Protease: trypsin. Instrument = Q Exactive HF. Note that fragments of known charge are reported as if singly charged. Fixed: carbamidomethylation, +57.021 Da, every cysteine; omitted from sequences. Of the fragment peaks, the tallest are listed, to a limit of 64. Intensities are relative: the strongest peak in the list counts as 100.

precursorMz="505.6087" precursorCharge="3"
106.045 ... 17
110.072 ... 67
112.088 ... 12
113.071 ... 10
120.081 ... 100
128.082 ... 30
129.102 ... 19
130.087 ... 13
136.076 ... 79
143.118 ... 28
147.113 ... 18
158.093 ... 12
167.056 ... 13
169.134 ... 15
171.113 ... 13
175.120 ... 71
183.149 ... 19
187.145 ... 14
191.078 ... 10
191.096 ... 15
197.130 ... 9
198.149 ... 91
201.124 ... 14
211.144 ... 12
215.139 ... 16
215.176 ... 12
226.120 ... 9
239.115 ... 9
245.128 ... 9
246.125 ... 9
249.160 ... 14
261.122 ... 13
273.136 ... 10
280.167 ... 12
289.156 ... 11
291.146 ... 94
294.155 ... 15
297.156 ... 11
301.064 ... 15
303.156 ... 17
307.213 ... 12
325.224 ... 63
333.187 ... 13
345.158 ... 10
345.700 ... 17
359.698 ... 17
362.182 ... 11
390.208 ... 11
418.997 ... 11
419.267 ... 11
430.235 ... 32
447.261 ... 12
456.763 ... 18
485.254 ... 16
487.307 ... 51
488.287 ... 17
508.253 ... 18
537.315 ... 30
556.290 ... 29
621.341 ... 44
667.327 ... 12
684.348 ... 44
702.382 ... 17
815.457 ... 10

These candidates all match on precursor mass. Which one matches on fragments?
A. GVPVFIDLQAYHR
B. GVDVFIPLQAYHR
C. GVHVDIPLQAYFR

C, that is, GVHVDIPLQAYFR. Totals of matched b and y ions: 1 for A, 1 for B and 8 for C.

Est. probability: 0.99
Peaks accounted for: 175.12 y1 | 485.25 y3 | 556.29 y4 | 684.35 y5 | 294.16 b3 | 508.25 b5 | 621.34 b6 | 359.70 b7²⁺ | 158.09 y1-NH3 | 667.33 y5-NH3 | 129.10 a2 | 110.07 immonium H | 112.09 immonium R-NH3 | 120.08 immonium F | 136.08 immonium Y